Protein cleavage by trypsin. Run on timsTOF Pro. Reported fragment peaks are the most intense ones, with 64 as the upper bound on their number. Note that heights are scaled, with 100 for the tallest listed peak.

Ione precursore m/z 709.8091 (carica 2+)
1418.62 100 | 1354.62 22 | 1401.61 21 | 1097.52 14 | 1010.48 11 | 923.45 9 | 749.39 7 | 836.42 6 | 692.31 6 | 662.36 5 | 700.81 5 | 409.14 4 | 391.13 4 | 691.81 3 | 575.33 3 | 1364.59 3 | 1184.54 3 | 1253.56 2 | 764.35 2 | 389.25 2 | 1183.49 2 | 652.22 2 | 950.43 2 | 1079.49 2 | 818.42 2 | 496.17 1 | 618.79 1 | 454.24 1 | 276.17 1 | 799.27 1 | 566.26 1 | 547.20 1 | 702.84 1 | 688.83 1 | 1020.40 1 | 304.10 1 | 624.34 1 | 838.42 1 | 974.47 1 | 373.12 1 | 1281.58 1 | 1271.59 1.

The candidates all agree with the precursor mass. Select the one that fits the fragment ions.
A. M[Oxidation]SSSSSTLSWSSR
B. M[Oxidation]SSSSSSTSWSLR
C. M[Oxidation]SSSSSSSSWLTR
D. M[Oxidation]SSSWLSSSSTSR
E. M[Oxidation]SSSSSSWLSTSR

C, which is M[Oxidation]SSSSSSSSWLTR. Counting the matched b and y ions gives 8 for A, 9 for B, 13 for C, 5 for D and 9 for E.

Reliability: 99%
Annotation: 276.17 y2 | 304.10 b3-H2O | 389.25 y3 | 391.13 b4-H2O | 409.14 b4 | 496.17 b5 | 575.33 y4 | 652.22 b7-H2O | 662.36 y5 | 700.81 p-H2O^2+ | 749.39 y6 | 818.42 y7-H2O | 836.42 y7 | 923.45 y8 | 1010.48 y9 | 1079.49 y10-H2O | 1097.52 y10 | 1184.54 y11 | 1253.56 y12-H2O | 1271.59 y12 | 1418.62 p